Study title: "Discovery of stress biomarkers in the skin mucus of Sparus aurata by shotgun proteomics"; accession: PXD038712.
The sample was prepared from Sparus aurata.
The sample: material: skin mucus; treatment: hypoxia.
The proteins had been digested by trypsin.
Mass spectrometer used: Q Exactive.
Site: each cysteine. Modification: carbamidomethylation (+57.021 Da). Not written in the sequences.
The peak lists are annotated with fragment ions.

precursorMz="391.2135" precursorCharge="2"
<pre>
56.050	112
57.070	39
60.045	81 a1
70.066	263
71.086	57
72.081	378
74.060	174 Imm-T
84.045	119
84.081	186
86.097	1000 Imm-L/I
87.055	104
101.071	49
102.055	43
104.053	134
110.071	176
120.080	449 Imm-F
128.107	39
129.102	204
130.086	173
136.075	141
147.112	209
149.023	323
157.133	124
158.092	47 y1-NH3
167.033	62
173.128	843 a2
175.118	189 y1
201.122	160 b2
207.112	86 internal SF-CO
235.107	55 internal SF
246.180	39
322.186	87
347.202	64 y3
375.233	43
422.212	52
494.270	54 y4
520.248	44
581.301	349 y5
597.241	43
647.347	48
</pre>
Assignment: SLSFTAR 95%
PTMs: none | Molecular formula: C34H56N10O11 | Theoretical neutral mass: 780.4130 Da | Cleavages seen: 4 of 6 | Neutral mass: 780.412 Da | Order taken from the database: S1-L2, T5-A6